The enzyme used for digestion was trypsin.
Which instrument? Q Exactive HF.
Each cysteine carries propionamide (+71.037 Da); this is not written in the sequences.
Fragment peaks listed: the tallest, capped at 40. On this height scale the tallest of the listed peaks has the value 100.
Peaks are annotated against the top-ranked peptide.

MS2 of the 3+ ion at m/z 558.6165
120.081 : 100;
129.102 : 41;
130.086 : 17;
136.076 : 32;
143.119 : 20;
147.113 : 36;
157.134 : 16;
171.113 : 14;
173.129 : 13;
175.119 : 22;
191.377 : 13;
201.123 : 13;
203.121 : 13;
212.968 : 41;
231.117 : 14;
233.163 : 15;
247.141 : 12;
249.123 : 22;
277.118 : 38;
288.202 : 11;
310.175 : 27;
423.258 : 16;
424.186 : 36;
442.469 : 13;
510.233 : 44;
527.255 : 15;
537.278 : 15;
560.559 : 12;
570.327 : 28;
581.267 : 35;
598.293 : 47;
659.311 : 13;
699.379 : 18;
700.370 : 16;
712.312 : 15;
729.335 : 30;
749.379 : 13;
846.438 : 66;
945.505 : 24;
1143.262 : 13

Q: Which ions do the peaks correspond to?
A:
120.081,imm. F
846.438,y6
598.293,b6
510.233,b5-NH3
129.102,y1-H2O
277.118,internal FE
424.186,internal FEF
147.113,y1
581.267,b6-NH3
136.076,imm. Y
729.335,b7
570.327,y4
310.175,y2
945.505,y7
249.123,internal FE-CO
130.086,y1-NH3
423.258,y3
527.255,b5
712.312,b7-NH3
231.117,internal MV
203.121,internal MV-CO

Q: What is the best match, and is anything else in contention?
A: QNVNAAMVFEFLYK, 99%